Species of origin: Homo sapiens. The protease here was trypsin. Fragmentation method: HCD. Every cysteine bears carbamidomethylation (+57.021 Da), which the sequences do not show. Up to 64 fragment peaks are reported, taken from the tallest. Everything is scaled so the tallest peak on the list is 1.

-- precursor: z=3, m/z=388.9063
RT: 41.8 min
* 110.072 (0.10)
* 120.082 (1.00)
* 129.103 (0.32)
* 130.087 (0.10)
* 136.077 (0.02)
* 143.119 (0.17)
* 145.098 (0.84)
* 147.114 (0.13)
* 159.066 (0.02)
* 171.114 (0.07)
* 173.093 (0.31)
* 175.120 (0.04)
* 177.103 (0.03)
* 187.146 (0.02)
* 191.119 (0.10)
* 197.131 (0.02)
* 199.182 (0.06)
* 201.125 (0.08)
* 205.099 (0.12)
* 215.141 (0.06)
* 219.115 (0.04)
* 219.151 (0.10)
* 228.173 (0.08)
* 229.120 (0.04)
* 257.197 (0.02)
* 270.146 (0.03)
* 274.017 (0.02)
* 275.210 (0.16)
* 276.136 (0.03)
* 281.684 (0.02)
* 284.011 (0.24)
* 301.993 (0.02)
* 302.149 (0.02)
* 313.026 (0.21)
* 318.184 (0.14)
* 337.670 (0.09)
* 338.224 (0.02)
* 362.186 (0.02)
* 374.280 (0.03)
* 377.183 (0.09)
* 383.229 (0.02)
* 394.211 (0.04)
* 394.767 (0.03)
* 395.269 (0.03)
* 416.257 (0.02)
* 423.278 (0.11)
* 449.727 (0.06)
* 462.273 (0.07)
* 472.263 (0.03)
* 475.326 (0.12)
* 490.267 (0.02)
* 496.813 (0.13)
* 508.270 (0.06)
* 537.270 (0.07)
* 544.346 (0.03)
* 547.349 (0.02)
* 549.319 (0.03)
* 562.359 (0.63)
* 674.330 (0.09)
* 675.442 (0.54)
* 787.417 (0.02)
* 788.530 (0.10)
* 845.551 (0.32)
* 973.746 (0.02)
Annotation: 147.114 [y1 +K], 275.210 [y2 +K], 374.280 [y3 +V], 475.326 [y4 +T], 562.359 [y5 +S], 281.684 [y5++], 675.442 [y6 +I], 338.224 [y6++], 788.530 [y7 +I], 394.767 [y7++], 845.551 [y8 +G], 423.278 [y8++], 496.813 [y9++ +F], 173.093 [b2 +TA], 377.183 [b4 +FG], 490.267 [b5 +I], 129.103 [y1-H2O], 130.087 [y1-NH3], 257.197 [y2-H2O], 544.346 [y5-H2O], 302.149 [b3-H2O], 472.263 [b5-H2O], 145.098 [a2], 462.273 [a5], 383.229 [prec-NH3+++], 143.119 [GI-CO internal], 171.114 [GI internal], 177.103 [FG-CO internal], 191.119 [AF-CO internal], 201.125 [IS internal], 205.099 [FG internal], 219.115 [AF internal], 228.173 [VK internal], 276.136 [AFG internal], 318.184 [FGI internal], 120.082 [Imm-F]
First choice: TAFGIISTVKK (99%)
Mods: none; Theoretical neutral mass: 1163.6914 Da; Error: +4.9 ppm; Cleavages seen: 9 of 10; Protein: Ribonuclease P protein subunit p30 (RPP30, P78346); Residues: 237-247; Organism: Homo sapiens; Neutral mass: 1163.697 Da